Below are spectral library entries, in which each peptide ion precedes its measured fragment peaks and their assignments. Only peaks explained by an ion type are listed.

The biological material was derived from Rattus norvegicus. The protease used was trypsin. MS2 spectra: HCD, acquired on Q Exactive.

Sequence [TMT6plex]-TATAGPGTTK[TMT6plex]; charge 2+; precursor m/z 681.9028
230.170 100 whole tag
303.222 17 a_1
331.217 46 b_1
374.259 14 a_2
376.276 29 y_1
384.244 3 b_2-H2O
402.254 34 b_2
475.307 15 a_3
477.323 32 y_2
503.303 48 b_3
546.345 13 a_4
556.329 13 b_4-H2O
574.338 34 b_4
578.371 12 y_3
631.359 44 b_5
635.394 4 y_4
672.898 12 parent-H2O²⁺
732.444 46 y_5
785.435 10 b_7
789.466 68 y_6
842.487 4 y_7-H2O
860.502 25 y_7
886.480 10 b_8
961.553 24 y_8
1032.588 19 y_9
Estimated confidence: very high

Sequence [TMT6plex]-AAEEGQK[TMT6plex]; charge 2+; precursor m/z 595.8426
201.087 1 int AE
230.170 100 whole tag
273.212 22 a_1
301.207 30 b_1
344.249 9 a_2
372.244 22 b_2
376.275 23 y_1
473.291 7 a_3
501.286 28 b_3
504.333 6 y_2
544.328 1 y_3-NH3
561.355 28 y_3
586.838 7 parent-H2O²⁺
587.330 6 parent-NH3²⁺
602.332 7 a_4
630.329 23 b_4
672.386 4 y_4-H2O
687.349 8 b_5
690.398 20 y_4
787.417 6 a_6
801.428 2 y_5-H2O
815.408 14 b_6
819.439 15 y_5
890.476 27 y_6
Estimated confidence: very high

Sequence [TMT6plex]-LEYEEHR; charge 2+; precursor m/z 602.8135
110.071 67 imm(H)
136.075 6 imm(Y)
175.119 92 y_1
230.170 93 whole tag
295.150 11 y_2-NH3
312.177 100 y_2
315.258 6 a_1
343.254 32 b_1
441.220 10 y_3
444.300 8 a_2
472.295 45 b_2
515.755 10 b_6²⁺
635.360 33 b_3
733.325 33 y_5
736.403 8 a_4
764.402 69 b_4
844.353 7 y_6-H2O
862.366 28 y_6
865.453 40 a_5
893.442 95 b_5
Estimated confidence: very high